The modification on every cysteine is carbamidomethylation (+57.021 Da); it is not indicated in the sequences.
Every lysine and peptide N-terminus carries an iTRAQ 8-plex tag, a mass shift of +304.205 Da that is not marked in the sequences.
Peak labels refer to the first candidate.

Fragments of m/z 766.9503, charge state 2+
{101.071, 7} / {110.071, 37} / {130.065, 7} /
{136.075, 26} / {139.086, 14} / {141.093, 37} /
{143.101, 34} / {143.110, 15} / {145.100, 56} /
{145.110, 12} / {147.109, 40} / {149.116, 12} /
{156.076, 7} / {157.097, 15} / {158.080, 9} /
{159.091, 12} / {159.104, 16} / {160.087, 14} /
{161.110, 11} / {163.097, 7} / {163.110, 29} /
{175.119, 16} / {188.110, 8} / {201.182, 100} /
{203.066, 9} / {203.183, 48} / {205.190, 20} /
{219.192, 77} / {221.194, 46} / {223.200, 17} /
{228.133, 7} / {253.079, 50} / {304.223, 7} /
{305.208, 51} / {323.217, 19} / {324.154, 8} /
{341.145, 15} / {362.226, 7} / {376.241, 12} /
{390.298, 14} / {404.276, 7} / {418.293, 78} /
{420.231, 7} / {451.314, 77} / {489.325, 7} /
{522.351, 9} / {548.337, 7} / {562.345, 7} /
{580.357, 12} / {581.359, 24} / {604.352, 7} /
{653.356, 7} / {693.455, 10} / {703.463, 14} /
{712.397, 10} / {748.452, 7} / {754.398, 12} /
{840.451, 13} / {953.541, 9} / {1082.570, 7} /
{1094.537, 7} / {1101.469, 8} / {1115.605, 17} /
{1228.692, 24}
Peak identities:
  451.314 y1 +K
  580.357 y2 +E
  693.455 y3 +L
  1115.605 y6 +YMQ
  418.293 b1 +I
  581.359 b2 +Y
  712.397 b3 +M
  840.451 b4 +Q
  953.541 b5 +L
  1082.570 b6 +E
  562.345 y2-H2O
  390.298 a1
  101.071 Imm-Q
  136.075 Imm-Y
  305.208 intact tag
ID: IYMQLEK
Confidence in the match: firm
Modified residues: only the fixed ones | Bonds covered: 6 of 6 | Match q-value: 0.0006 | Measured neutral mass: 1531.886 Da

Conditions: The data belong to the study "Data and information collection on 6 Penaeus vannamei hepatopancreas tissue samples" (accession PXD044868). The sample was obtained from Penaeus vannamei. Sample conditions: material: hepatopancreas; treatment: white spot syndrome virus infection; time: 12 h post infection. The enzyme used for digestion was trypsin. Acquisition instrument: Q Exactive HF.